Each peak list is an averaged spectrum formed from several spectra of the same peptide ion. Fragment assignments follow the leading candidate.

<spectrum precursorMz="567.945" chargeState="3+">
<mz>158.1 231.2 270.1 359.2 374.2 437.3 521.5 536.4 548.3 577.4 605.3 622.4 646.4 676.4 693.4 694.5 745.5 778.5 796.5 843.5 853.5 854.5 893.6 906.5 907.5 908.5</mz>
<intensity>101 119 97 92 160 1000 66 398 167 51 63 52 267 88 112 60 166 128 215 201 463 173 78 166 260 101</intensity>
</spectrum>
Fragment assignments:
- 796.5: y6
- 853.5: y7
- 536.4: b5
- 906.5: b10
- 158.1: y1-NH3
- 778.5: y6-H2O
- 893.6: y8-NH3
- 693.4: a7
- 437.3: y3 or b4
- 548.3: y10++ or y4-H2O
- 854.5: y7 isotope
Suggested sequence: AEHVVANAGGETEYVR
Probability correct: 90%
Modifications: none
Monoisotopic mass: 1700.8118 Da
Explained intensity: 62%
Backbone bonds with an ion: 3 of 15

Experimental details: The sample analysed here came from Zea mays. Tandem mass spectra were obtained by HCD. Fragment m/z values are accurate only to about 0.5.